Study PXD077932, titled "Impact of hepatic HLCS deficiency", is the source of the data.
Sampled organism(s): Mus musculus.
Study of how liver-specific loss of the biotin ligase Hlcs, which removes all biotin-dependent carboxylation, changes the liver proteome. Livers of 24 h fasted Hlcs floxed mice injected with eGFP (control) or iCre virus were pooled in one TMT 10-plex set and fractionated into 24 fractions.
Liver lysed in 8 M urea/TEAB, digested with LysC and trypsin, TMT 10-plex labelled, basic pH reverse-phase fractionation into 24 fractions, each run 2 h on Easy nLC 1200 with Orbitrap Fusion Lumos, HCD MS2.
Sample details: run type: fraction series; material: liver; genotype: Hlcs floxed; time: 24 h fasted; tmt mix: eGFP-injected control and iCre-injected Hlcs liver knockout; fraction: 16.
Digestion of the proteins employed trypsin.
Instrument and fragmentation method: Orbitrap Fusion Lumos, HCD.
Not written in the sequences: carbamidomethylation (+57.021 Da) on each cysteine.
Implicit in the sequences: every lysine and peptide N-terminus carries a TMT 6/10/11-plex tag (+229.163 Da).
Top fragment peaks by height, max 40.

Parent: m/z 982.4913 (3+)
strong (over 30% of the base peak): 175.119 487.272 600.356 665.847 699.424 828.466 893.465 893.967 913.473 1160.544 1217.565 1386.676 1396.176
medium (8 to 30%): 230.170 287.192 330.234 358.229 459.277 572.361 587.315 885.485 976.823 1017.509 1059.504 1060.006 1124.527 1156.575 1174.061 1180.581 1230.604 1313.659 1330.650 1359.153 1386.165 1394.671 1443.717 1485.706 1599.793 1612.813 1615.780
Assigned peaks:
175.119: y1
587.315: y5
913.473: y8
665.847: y11++
893.465: y16++
1059.504: y19++
287.192: b1
358.229: b2
487.272: b3
600.356: b4
699.424: b5
828.466: b6
885.485: b7
1160.544: b9
1217.565: b10
1330.650: b11
1615.780: b14
1313.659: y11-NH3
1485.706: y13-NH3
330.234: a2
459.277: a3
572.361: a4
976.823: precursor-NH3+++
230.170: whole tag
893.967: y16++ isotope
Peptide call: GAELVEGCDGILGDNFRPTQPLSDR
Conf.: 99%
Mods: only the fixed ones
Elemental formula: C122[13C]4H202N35[15N]O43S
Theoretical neutral mass: 2944.4552 Da
Error: -1.1 ppm
Share of listed intensity explained: 78%
Backbone bonds with an ion: 14 of 24
Source protein: Carbonic anhydrase-related protein (Ca8, P28651)
Taxon: Mus musculus
Measured neutral mass: 2944.452 Da
Stretches of unproven order: C8-D9, L12-D14, N15-R17, P18-Q20, P21-D24